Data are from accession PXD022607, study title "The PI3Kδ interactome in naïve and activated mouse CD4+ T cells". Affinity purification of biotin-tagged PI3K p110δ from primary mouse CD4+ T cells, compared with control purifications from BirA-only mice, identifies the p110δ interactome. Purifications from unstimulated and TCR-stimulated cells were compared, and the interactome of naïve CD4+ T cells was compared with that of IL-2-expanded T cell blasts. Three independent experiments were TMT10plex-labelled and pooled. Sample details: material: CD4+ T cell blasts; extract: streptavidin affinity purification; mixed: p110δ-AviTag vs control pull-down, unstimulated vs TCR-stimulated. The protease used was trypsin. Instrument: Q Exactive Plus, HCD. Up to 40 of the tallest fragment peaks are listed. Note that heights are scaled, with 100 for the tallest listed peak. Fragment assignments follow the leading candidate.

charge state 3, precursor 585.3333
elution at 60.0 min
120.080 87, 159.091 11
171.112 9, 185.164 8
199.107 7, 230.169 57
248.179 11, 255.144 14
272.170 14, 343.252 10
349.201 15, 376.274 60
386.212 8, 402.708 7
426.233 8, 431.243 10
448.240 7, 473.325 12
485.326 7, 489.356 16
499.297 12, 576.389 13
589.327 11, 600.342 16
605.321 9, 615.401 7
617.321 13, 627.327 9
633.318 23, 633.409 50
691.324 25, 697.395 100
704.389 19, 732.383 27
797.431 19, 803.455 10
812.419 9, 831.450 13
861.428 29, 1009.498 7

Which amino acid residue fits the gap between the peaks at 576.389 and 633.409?
Gap: 57.020 | Match: glycine (G) | Residue mass: 57.021

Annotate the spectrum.
- 376.274: y1 +K(+229.16)
- 489.356: y2 +L
- 576.389: y3 +S
- 633.409: y4 +G
- 448.240: b2 +(+229.16)-M(+15.99)A
- 691.324: b4 +EN
- 861.428: b6 +LG
- 615.401: y4-H2O
- 627.327: b4-CH4SO
- 797.431: b6-CH4SO
- 120.080: imm F
- 230.169: whole tag

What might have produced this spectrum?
{"(+229.16)-M(+15.99)AENLGFLGSLK(+229.16)": 0.99}

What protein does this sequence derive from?
Succinate--CoA ligase [GDP-forming] subunit beta, mitochondrial (Suclg2, Q9Z2I8), residues 208 to 219.

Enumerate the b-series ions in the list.
b2, b4 and b6.